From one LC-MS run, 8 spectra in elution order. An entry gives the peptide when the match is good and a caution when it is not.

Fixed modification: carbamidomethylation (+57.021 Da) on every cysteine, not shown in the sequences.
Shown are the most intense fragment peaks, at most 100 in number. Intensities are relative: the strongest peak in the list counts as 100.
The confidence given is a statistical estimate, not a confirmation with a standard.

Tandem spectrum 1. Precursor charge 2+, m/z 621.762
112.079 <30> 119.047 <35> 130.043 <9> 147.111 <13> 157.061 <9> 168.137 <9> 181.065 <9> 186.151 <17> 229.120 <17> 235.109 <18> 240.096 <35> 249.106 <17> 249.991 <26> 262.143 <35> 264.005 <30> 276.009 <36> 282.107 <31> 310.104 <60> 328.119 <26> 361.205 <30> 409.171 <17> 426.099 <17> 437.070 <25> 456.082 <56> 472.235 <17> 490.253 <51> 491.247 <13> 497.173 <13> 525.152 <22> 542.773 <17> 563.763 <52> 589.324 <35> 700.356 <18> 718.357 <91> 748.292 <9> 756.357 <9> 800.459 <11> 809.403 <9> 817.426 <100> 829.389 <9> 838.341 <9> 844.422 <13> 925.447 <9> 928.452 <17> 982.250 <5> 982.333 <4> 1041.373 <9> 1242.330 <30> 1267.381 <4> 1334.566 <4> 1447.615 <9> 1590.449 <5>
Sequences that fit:
  (ac)-SS(ph)EVEVEVDK (confidence 50%)
  (ac)-S(ph)SEVEVEVDK (confidence 45%)
The fragments leave the site open.
Ions assigned for the leading candidate:
147.111 y1
262.143 y2
328.119 b3-H3PO4
361.205 y3
472.235 y4-H2O
490.253 y4
525.152 b4
589.324 y5
700.356 y6-H2O
718.357 y6
817.426 y7
928.452 y8-H2O

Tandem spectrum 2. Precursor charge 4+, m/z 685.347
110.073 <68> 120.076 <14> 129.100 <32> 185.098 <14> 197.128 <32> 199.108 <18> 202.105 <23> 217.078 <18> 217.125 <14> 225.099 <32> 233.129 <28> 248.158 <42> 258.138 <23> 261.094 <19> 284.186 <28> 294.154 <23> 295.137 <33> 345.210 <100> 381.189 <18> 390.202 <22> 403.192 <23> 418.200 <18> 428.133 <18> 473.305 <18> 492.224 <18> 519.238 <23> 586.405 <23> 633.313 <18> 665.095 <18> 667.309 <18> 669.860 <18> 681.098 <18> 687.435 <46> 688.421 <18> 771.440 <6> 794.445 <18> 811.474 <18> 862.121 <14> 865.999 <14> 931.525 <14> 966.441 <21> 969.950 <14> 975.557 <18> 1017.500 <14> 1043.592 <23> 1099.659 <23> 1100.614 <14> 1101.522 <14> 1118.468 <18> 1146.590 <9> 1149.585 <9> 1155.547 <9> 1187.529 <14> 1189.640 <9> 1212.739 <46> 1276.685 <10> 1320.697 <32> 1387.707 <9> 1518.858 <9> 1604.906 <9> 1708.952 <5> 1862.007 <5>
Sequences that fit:
  M(ox)LS(ph)PQHSLQSPSHIGQNLTLKPTK (confidence 70%)
  M(ox)LSPQHS(ph)LQSPSHIGQNLTLKPTK (confidence 10%)
  M(ox)LSPQHSLQS(ph)PSHIGQNLTLKPTK (confidence 5%)
The fragments leave the site open.
Ions assigned for the leading candidate:
110.073 imm(H)
129.100 y1-H2O
197.128 b2-CH4SO
233.129 a2
248.158 y2
345.210 y3
428.133 b3
473.305 y4
681.098 precursor-NH3^4+
687.435 y6
931.525 y17^2+
1043.592 y19^2+
1099.659 y10
1118.468 b9
1212.739 y11

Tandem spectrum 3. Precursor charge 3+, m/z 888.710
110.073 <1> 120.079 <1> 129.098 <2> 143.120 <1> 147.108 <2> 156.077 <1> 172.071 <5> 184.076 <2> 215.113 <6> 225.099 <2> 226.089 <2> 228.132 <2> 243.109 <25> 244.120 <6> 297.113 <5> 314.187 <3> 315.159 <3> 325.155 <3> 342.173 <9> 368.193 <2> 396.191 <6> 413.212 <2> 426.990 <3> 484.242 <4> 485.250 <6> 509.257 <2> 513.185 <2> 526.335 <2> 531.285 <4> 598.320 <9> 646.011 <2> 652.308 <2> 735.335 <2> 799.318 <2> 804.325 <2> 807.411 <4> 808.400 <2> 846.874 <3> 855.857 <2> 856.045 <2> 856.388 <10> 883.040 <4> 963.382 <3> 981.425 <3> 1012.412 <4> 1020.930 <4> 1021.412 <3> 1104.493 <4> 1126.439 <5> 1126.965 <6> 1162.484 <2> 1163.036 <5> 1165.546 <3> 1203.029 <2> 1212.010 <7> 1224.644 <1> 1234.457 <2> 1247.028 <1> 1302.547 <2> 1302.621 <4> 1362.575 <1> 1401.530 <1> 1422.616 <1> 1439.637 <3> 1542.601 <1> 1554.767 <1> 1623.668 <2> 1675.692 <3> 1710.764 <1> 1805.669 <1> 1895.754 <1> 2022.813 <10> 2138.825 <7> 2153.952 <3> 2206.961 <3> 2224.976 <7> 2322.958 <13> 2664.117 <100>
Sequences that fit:
  NGAVAIDSQS(ph)SDHHGWDFEAQNAK (confidence 45%)
  NGAVAIDSQSS(ph)DHHGWDFEAQNAK (confidence 30%)
  NGAVAIDS(ph)QSSDHHGWDFEAQNAK (confidence 10%)
The fragments leave the site open.
Ions assigned for the leading candidate:
110.073 imm(H)
120.079 imm(F)
172.071 b2
215.113 a3
225.099 b3-H2O
243.109 b3
325.155 b4-NH3
342.173 b4
396.191 b5-NH3
413.212 b5
531.285 y5
807.411 y7
855.857 y15-H3PO4^2+
856.045 precursor-H3PO4^3+
883.040 precursor-NH3^3+
1012.412 y17^2+
1020.930 y18-H3PO4^2+
1126.439 y19^2+
1165.546 y10
1247.028 y22^2+
1422.616 y12-NH3
1439.637 y12
1623.668 y14-H2O
2138.825 y18
2153.952 y19-H3PO4
2224.976 y20-H3PO4
2322.958 y20
2664.117 precursor

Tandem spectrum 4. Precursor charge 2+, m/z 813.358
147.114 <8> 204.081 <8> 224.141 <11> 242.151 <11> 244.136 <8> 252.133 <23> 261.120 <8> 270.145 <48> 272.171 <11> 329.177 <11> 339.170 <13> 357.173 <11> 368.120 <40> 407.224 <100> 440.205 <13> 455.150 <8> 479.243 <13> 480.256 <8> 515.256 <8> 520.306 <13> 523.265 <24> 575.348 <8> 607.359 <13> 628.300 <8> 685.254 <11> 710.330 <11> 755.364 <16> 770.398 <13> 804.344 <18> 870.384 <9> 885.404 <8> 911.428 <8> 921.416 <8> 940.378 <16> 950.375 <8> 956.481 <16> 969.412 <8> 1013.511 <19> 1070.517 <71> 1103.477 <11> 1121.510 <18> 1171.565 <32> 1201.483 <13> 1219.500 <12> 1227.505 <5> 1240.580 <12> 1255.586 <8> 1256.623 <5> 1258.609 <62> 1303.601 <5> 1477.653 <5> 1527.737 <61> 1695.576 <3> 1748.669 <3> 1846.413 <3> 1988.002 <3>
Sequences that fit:
  S(ph)SLSTGGDAYSLPYK (confidence 55%)
  SS(ph)LSTGGDAYSLPYK (confidence 45%)
The fragments leave the site open.
Ions assigned for the leading candidate:
147.114 y1
270.145 b3-H3PO4
357.173 b4-H3PO4
368.120 b3
407.224 y3
455.150 b4
515.256 b6-H3PO4
520.306 y4
770.398 y6
804.344 precursor-H2O^2+
956.481 y8
1013.511 y9
1070.517 y10
1121.510 b12-H3PO4
1171.565 y11
1201.483 b12-H2O
1219.500 b12
1240.580 y12-H2O
1258.609 y12

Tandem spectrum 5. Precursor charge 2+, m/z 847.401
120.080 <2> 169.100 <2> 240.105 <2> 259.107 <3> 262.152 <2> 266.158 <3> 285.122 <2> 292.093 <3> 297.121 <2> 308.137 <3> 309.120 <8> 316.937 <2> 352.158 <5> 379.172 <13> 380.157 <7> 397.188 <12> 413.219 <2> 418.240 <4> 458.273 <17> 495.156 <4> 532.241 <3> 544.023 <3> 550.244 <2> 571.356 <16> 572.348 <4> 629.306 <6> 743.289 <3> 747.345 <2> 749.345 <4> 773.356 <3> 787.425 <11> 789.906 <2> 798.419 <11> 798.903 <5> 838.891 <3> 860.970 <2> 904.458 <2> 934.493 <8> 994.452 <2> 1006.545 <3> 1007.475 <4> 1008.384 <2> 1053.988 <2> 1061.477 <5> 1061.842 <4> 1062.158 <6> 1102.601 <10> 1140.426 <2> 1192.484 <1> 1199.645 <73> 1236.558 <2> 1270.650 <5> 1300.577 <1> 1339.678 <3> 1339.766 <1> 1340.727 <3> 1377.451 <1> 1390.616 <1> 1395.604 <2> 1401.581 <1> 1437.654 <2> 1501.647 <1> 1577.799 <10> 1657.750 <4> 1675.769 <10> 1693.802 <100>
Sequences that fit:
  QQS(ph)APPAFTDLPVSR (confidence 99%)
Ions assigned:
120.080 imm(F)
262.152 y2
397.188 b4-H3PO4
413.219 int(PPAF)
458.273 y4
495.156 b4
532.241 int(PAFTD)
571.356 y5
743.289 b7-NH3
787.425 y7
798.419 precursor-H3PO4^2+
838.891 precursor-NH3^2+
934.493 y8
1102.601 y10
1199.645 y11
1339.678 y13-H3PO4
1437.654 y13
1501.647 b14-H2O
1693.802 precursor

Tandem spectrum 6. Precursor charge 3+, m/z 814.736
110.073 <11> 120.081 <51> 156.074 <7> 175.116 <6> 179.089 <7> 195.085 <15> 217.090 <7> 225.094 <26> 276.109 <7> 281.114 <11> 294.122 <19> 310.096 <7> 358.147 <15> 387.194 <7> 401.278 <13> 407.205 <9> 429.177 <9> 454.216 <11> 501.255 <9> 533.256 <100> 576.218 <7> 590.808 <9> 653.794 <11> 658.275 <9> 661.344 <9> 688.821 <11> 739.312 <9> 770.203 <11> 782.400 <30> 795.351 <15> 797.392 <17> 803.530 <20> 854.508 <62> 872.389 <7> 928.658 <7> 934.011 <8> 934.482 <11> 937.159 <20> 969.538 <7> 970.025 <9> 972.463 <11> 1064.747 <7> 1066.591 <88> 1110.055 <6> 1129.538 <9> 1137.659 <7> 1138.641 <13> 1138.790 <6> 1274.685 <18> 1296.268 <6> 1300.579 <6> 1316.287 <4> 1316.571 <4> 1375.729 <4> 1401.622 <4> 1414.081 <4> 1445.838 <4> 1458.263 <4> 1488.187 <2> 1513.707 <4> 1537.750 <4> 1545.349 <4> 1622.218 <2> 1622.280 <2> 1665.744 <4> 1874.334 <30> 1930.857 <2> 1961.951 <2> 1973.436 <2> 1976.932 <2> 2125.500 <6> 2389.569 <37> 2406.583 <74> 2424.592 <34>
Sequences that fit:
  SHS(ph)IAGDLHGIHAPDPVAADILR (confidence 55%)
  S(ph)HSIAGDLHGIHAPDPVAADILR (confidence 35%)
The fragments leave the site open.
Ions assigned for the leading candidate:
110.073 imm(H)
175.116 y1
225.094 b2
294.122 b3-H3PO4
407.205 b4-H3PO4
576.218 b5
854.508 y8
969.538 y9
972.463 b20-H3PO4^2+
1066.591 y10
1274.685 y12

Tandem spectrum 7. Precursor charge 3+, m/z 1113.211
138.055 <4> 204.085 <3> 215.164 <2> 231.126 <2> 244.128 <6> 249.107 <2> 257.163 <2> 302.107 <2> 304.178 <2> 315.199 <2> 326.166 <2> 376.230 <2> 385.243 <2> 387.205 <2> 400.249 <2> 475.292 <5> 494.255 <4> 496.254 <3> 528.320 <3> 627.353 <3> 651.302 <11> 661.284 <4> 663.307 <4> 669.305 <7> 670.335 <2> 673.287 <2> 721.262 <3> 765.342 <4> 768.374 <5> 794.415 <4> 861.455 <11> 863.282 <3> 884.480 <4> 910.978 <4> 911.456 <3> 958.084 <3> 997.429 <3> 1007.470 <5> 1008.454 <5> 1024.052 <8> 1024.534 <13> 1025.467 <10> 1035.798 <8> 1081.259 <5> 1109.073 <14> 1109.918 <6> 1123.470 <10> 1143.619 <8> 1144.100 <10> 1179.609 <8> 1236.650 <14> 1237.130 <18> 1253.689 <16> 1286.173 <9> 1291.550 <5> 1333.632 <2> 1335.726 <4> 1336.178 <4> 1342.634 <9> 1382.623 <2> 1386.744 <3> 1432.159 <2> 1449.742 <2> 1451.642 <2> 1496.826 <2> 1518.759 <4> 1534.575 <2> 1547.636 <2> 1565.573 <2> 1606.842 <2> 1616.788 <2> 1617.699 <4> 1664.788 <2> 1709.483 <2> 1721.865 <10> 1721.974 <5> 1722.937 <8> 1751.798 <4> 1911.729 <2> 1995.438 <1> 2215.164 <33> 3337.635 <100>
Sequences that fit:
  AAADS(ph)ATVVDAAPAPEVPEEIPAEEISVKPQR (confidence 70%)
  AAADSAT(ph)VVDAAPAPEVPEEIPAEEISVKPQR (confidence 20%)
The fragments leave the site open.
Ions assigned for the leading candidate:
528.320 y4
627.353 y11^2+
768.374 b9-H3PO4
861.455 y15^2+
910.978 y16^2+
1024.052 y18^2+
1123.470 b12
1143.619 y21^2+
1236.650 y23^2+
1253.689 y11
1286.173 y24^2+
1291.550 b14
1335.726 y25^2+
1518.759 b17-H3PO4
1606.842 y14-H2O
2215.164 y20
3337.635 precursor

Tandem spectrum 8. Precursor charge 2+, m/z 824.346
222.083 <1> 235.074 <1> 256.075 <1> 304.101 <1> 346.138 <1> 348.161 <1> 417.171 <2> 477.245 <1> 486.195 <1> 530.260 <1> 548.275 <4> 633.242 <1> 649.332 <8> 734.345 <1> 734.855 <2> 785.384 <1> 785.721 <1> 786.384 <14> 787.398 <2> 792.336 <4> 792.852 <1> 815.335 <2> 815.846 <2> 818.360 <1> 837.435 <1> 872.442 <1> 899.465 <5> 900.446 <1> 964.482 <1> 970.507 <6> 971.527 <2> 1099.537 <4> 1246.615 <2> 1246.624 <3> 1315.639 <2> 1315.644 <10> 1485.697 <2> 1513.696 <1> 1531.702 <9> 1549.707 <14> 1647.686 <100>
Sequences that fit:
  M(ox)SS(ph)FEALHTATNSR (confidence 95%)
Ions assigned:
235.074 b2
304.101 b3-H3PO4
477.245 y4
530.260 y5-H2O
548.275 y5
649.332 y6
786.384 y7
815.335 precursor-H2O^2+
815.846 precursor-NH3^2+
899.465 y8
970.507 y9
1099.537 y10
1246.615 y11
1315.639 y12-H3PO4
1647.686 precursor

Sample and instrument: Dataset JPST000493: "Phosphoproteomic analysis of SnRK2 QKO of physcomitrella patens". The study looks for phosphoproteins that act downstream of SnRK2 protein kinases in abscisic acid (ABA) signalling in the moss Physcomitrella patens. Phosphoproteomes of a SnRK2 quadruple knockout mutant were measured by label-free LC-MS/MS, presumably alongside wild type. Recorded for this sample: organism: Physcomitrella patens. The digesting enzyme was trypsin. The mass spectrometer was TripleTOF 5600.